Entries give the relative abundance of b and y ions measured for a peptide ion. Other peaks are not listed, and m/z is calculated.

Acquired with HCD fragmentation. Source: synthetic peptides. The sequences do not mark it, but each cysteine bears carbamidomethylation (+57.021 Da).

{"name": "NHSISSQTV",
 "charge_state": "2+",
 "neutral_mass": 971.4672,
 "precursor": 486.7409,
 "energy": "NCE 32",
 "mzs": [110.071, 118.086, 219.134, 252.109, 339.141, 428.201, 452.225, 521.257, 539.257, 626.289, 754.348],
 "intensities": [10, 51, 83, 100, 42, 7, 40, 31, 47, 23, 38],
 "ion": ["imm H", "y1", "y2", "b2", "b3", "b8++", "b4", "y5", "b5", "b6", "b7"]}

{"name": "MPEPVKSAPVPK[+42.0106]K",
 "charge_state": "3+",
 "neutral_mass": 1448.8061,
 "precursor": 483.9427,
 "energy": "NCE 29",
 "mzs": [147.113, 207.639, 229.101, 305.700, 317.218, 358.143, 414.271, 420.718, 448.782, 469.244, 498.316, 513.340, 546.842, 554.264, 610.392, 659.890, 681.429, 768.461, 840.428, 896.556, 995.625, 1092.678],
 "intensities": [4, 2, 5, 24, 5, 13, 100, 3, 10, 2, 2, 6, 74, 6, 37, 61, 8, 17, 5, 8, 1, 9],
 "ion": ["y1", "y3++", "b2", "y5++", "y2", "b3", "y3", "b8++", "y8++", "b9++", "y9++", "y4", "y10++", "b5", "y5", "y12++", "y6", "y7", "b8", "y8", "y9", "y10"]}

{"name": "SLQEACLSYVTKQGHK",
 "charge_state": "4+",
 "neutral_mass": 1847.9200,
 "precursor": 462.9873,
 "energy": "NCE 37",
 "mzs": [147.113, 201.123, 284.172, 299.177, 329.182, 341.193, 349.701, 399.235, 458.225, 469.252, 480.767, 524.283, 529.262, 580.825, 597.347, 660.840, 698.394, 797.463, 960.526, 1047.558],
 "intensities": [40, 59, 19, 4, 30, 30, 11, 26, 34, 32, 18, 47, 18, 14, 41, 4, 100, 53, 17, 15],
 "ion": ["y1", "b2", "y2", "y5++", "b3", "y3", "y6++", "y7++", "b4", "y4", "y8++", "y9++", "b5", "y10++", "y5", "y11++", "y6", "y7", "y8", "y9"]}

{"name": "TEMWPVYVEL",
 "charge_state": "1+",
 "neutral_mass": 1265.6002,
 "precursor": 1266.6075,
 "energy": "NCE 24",
 "mzs": [362.138, 523.276, 548.217, 645.270, 719.397, 744.339, 905.477, 907.402, 1006.470, 1036.517, 1135.513],
 "intensities": [7, 3, 16, 4, 100, 22, 19, 32, 54, 7, 24],
 "ion": ["b3", "y4", "b4", "b5", "y6", "b6", "y7", "b7", "b8", "y8", "b9"]}

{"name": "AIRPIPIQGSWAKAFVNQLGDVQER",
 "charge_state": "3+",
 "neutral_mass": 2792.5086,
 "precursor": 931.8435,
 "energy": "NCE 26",
 "mzs": [341.230, 531.289, 551.366, 703.337, 745.436, 752.399, 816.421, 818.970, 868.504, 889.562, 944.480, 989.555, 1033.615, 1058.522, 1157.591, 1290.732, 1304.659, 1375.696],
 "intensities": [33, 50, 33, 67, 100, 33, 50, 33, 33, 17, 33, 17, 17, 100, 50, 67, 67, 50],
 "ion": ["b3", "y4", "b5", "y6", "b14++", "y13++", "y7", "b15++", "b16++", "b8", "y8", "b18++", "b10", "y9", "y10", "b12", "y11", "y12"]}

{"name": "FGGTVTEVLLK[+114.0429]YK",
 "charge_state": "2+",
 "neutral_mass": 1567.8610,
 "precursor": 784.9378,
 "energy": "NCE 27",
 "mzs": [147.113, 205.097, 262.119, 310.176, 363.166, 462.235, 552.314, 654.382, 665.398, 692.325, 711.404, 778.482, 791.393, 877.551, 1006.593, 1017.562, 1107.641, 1206.709, 1364.778, 1421.800],
 "intensities": [14, 5, 7, 20, 18, 11, 21, 6, 28, 9, 6, 36, 12, 24, 31, 10, 100, 23, 7, 6],
 "ion": ["y1", "b2", "b3", "y2", "b4", "b5", "y3", "y10++", "y4", "b7", "y12++", "y5", "b8", "y6", "y7", "b10", "y8", "y9", "y11", "y12"]}

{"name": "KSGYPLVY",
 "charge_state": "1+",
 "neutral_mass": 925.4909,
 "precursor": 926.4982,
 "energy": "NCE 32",
 "mzs": [182.081, 216.134, 273.156, 281.150, 394.234, 436.219, 491.286, 533.272, 646.356, 654.350, 745.424],
 "intensities": [11, 7, 3, 48, 5, 76, 100, 17, 55, 9, 96],
 "ion": ["y1", "b2", "b3", "y2", "y3", "b4", "y4", "b5", "b6", "y5", "b7"]}

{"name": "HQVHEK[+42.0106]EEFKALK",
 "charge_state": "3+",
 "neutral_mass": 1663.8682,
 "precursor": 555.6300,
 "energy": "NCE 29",
 "mzs": [147.113, 251.630, 260.197, 266.125, 331.234, 365.193, 401.204, 465.725, 502.252, 517.798, 530.246, 582.319, 603.781, 606.397, 631.295, 650.848, 667.828, 700.383, 703.347, 759.889, 764.412, 864.483, 1034.588, 1163.631],
 "intensities": [100, 15, 13, 45, 18, 14, 51, 41, 40, 13, 52, 37, 13, 12, 15, 56, 51, 85, 93, 43, 79, 39, 12, 18],
 "ion": ["y1", "b4++", "y2", "b2", "y3", "b3", "b6++", "b7++", "b4", "y8++", "b8++", "y9++", "b9++", "y5", "b5", "y10++", "b10++", "y11++", "b11++", "b12++", "y12++", "y7", "y8", "y9"]}

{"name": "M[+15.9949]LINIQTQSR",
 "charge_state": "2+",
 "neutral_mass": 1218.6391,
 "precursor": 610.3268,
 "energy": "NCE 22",
 "mzs": [175.119, 261.127, 262.151, 374.211, 390.210, 480.267, 488.254, 491.257, 601.338, 619.316, 729.396, 732.400, 830.444, 846.443, 958.503, 959.527, 1072.611],
 "intensities": [4, 43, 9, 68, 7, 7, 14, 23, 41, 53, 7, 22, 3, 100, 3, 59, 4],
 "ion": ["y1", "b2", "y2", "b3", "y3", "y8++", "b4", "y4", "b5", "y5", "b6", "y6", "b7", "y7", "b8", "y8", "y9"]}

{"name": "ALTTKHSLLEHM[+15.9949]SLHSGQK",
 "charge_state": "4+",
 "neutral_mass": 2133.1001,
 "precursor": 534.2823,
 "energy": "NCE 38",
 "mzs": [147.113, 185.128, 275.171, 278.646, 286.176, 332.193, 370.208, 419.225, 489.254, 520.751, 556.284, 583.302, 585.272, 641.814, 650.667, 669.368, 741.872, 756.400, 810.402, 903.435, 1040.494],
 "intensities": [67, 66, 7, 7, 5, 35, 5, 100, 18, 31, 73, 6, 5, 17, 6, 34, 19, 74, 26, 23, 5],
 "ion": ["y1", "b2", "y2", "y5++", "b3", "y3", "b7++", "y4", "b13+++", "y9++", "y5", "y15+++", "y10++", "y11++", "y17+++", "y6", "y13++", "y7", "y14++", "y8", "y9"]}

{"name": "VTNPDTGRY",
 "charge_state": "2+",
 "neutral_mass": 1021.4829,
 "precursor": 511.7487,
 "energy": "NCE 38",
 "mzs": [182.081, 201.123, 338.182, 354.669, 395.204, 496.251, 611.278, 708.331, 822.374, 923.422],
 "intensities": [2, 12, 2, 30, 8, 69, 25, 100, 36, 14],
 "ion": ["y1", "b2", "y2", "y6++", "y3", "y4", "y5", "y6", "y7", "y8"]}

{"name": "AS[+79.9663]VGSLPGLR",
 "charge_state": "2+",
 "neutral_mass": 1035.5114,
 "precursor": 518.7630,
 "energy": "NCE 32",
 "mzs": [175.119, 239.043, 278.184, 345.224, 442.277, 555.361, 642.393, 699.415, 798.483],
 "intensities": [4, 3, 1, 3, 89, 17, 21, 100, 8],
 "ion": ["y1", "b2", "y5++", "y3", "y4", "y5", "y6", "y7", "y8"]}

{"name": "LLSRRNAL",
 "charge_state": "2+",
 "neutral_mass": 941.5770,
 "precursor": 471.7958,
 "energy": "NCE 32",
 "mzs": [132.102, 203.139, 227.175, 313.708, 358.712, 370.730, 406.248, 415.254, 473.283, 716.416, 829.500],
 "intensities": [3, 1, 4, 5, 2, 5, 6, 100, 2, 1, 1],
 "ion": ["y1", "y2", "b2", "b5++", "y6++", "b6++", "b7++", "y7++", "y4", "y6", "y7"]}